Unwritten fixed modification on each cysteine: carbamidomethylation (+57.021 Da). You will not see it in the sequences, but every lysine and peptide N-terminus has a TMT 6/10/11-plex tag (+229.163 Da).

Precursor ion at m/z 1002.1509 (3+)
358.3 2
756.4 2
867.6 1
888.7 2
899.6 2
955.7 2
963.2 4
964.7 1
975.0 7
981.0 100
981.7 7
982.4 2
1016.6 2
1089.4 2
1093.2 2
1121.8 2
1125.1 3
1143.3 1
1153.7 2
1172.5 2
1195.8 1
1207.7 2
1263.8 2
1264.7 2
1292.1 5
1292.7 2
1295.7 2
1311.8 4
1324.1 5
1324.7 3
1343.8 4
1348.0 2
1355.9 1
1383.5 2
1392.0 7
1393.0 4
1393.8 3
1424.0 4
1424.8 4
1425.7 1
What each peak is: y8 (756.4); y28++ (1295.7); y29++ (1324.1); b22++ (1125.1); b23++ (1153.7); b27++ (1343.8)
Best hit: QGPSGSSGERGPP[Oxidation]GPM[Oxidation]GPP[Oxidation]GLAGPPGESGR [speculative]; else QGPSGSSGERGP[Oxidation]P[Oxidation]GPMGPP[Oxidation]GLAGPPGESGR [speculative]; else QGPSGSSGERGPP[Oxidation]GP[Oxidation]MGPP[Oxidation]GLAGPPGESGR [speculative]
The doubt is over which residue is modified.
Measured neutral mass: 3003.431 Da

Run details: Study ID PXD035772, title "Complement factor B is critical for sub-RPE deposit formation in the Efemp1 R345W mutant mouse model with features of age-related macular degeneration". This sample is of Mus musculus origin. Proteins were digested with trypsin. How were the spectra acquired? On Orbitrap Fusion Lumos, using CID. Low-resolution MS/MS; allow 0.5 m/z on fragment masses.